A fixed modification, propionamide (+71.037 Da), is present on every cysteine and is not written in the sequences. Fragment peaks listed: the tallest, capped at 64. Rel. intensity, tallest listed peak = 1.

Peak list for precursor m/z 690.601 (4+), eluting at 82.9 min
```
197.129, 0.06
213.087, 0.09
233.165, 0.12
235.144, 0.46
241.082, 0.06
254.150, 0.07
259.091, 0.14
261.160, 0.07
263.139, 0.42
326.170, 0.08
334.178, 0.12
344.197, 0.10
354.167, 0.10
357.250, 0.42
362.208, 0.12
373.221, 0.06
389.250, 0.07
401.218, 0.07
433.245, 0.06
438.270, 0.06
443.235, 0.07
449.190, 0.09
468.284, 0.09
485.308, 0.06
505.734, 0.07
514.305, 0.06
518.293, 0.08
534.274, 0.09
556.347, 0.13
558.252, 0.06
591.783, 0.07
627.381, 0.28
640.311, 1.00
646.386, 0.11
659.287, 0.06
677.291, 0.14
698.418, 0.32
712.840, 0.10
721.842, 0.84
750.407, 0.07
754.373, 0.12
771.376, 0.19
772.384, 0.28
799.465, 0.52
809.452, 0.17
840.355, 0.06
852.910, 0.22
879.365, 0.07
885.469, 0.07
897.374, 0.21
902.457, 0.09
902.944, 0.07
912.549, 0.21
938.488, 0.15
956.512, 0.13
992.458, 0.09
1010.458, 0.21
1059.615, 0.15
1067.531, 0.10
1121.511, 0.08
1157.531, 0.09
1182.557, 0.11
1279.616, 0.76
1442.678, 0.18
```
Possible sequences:
#1 EEIFGPVLAVYVYPDEEYKETLR (confidence 99%)
Molecular formula: C129H191N27O40
Cleavages seen: 15 of 22
From protein: Delta-1-pyrroline-5-carboxylate dehydrogenase, mitochondrial (ALDH4A1, A7YWE4)
Residues whose order the peaks leave open: I3-V7, T21-R23
Interpreted peaks: 197.129 -> int PV, 213.087 -> int PD, 233.165 -> int IF-CO, 235.144 -> int VY-CO, 241.082 -> b2-H2O, 254.150 -> int GPV, 259.091 -> b2, 261.160 -> int IF, 263.139 -> int VY, 334.178 -> int AVY, 354.167 -> b3-H2O, 362.208 -> int VYV, 389.250 -> y3, 401.218 -> int FGPV, 433.245 -> int AVYV, 518.293 -> y4, 534.274 -> y8++, 558.252 -> b5-H2O, 591.783 -> y9++, 640.311 -> y10++, 646.386 -> y5, 712.840 -> y11-H2O++, 721.842 -> y11++, 754.373 -> b7-H2O, 771.376 -> y12++, 772.384 -> b7, 809.452 -> y6, 852.910 -> y13++, 885.469 -> b8, 902.457 -> y14++, 938.488 -> y7, 956.512 -> b9, 1067.531 -> y8, 1182.557 -> y9, 1279.616 -> y10, 1442.678 -> y11
Another precursor seems to contribute: M[+15.9949]GGSSGALYGLFLTAAAQPLK, 3+, precursor 690.36. Ions: 357.250 -> y3, 485.308 -> y4, 556.347 -> y5, 627.381 -> y6, 677.291 -> b8, 698.418 -> y7, 799.465 -> y8, 840.355 -> b9, 897.374 -> b10, 912.549 -> y9, 1010.458 -> b11, 1059.615 -> y10, 1157.531 -> b12

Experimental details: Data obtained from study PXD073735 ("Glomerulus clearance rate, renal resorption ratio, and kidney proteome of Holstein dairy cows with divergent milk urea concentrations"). The sample derives from Bos taurus. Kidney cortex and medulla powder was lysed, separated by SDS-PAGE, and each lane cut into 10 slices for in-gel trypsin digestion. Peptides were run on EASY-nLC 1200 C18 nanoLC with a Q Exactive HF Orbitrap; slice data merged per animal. Sample details: strain: German Holstein; material: kidney cortex and medulla; medium: total mixed ration, 15% crude protein. Protease for the digest: trypsin. Mass spectrometer: Q Exactive HF.